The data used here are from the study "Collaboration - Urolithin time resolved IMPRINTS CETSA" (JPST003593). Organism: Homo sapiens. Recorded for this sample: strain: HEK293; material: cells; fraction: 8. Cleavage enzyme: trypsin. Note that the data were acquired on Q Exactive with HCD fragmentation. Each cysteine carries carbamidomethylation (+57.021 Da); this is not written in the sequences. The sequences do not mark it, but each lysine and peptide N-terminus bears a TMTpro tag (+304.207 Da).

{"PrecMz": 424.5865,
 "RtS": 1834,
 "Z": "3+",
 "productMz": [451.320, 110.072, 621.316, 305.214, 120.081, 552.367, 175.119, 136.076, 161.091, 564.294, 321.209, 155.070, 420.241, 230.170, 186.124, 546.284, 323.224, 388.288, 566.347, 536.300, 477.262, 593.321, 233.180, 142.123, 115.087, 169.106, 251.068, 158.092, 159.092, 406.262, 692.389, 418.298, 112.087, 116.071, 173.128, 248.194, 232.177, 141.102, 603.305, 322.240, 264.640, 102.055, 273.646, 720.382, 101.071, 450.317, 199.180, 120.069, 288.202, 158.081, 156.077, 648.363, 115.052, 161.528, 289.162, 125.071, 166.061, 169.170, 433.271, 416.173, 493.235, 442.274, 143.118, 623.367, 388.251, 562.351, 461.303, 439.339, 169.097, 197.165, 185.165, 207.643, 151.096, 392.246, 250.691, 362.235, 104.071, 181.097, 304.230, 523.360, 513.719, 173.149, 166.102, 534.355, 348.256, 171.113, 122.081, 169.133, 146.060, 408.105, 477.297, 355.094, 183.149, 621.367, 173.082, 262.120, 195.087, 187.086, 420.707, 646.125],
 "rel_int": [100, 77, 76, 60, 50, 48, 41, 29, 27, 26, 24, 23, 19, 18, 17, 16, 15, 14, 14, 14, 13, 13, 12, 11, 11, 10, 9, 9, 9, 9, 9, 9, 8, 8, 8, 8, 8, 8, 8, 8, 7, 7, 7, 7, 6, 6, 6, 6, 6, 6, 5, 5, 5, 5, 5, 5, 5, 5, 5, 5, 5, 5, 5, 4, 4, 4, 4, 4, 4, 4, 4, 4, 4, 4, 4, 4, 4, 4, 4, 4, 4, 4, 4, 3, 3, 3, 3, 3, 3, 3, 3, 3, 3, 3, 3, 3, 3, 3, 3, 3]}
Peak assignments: 451.320 [y1 +K], 552.367 [y2 +T], 420.241 [b1 +D], 477.262 [b2 +G], 564.294 [b3 +S], 621.316 [b4 +G], 720.382 [b5 +V], 534.355 [y2-H2O], 546.284 [b3-H2O], 603.305 [b4-H2O], 392.246 [a1], 536.300 [a3], 593.321 [a4], 692.389 [a5], 305.214 [cleaved tag]
Peptide call: DGSGVTK
Confidence: 98%
Calculated monoisotopic mass: 1270.7378 Da
Precursor mass error: -0.1 ppm
Intensity explained: 36%
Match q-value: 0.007
Protein: DNA replication licensing factor MCM6 (MCM6, Q14566)
Protein positions: 605-611
Species: Homo sapiens
Precursor neutral mass: 1270.738 Da
Residues the ladder does not order: none